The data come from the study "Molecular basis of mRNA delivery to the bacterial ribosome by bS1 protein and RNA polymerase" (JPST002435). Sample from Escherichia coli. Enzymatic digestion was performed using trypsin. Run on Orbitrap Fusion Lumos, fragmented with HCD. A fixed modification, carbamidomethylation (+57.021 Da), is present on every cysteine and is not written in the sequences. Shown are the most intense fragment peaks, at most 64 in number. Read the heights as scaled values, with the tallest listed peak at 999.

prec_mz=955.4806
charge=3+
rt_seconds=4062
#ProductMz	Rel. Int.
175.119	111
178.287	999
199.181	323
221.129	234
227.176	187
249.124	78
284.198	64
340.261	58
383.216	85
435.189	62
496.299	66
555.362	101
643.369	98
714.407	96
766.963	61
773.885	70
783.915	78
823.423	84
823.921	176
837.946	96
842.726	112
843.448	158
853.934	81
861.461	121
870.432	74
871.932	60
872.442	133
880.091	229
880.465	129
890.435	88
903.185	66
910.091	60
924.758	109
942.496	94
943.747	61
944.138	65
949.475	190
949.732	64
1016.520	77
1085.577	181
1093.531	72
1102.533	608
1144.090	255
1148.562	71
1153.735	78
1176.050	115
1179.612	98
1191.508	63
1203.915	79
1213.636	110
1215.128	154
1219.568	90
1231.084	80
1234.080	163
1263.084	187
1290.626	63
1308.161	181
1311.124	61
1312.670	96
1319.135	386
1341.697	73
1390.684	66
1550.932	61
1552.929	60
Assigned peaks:
ion	m/z
y1 +R	175.119
y3 +AH	383.216
y4 +L	496.299
y5 +F	643.369
y6 +A	714.407
y7 +E	843.448
y9 +EL	1085.577
y10 +Q	1213.636
y11 +Q	1341.697
y23+++	880.091
b2 +LI	227.176
b3 +G	284.198
b16++	890.435
y23-NH3++	1311.124
b20-H2O++	1102.533
a2	199.181
precursor-H2O+++	949.475
internal TFGE	435.189
Plausible peptides:
* LIGIM(ox)SRTFGEAACQQELEAFLAHR | fairly high, 90%
Error: +3.2 ppm; Share of listed intensity explained: 33%; Residues the ladder does not order: I4-C14, E17-L18, A23-H24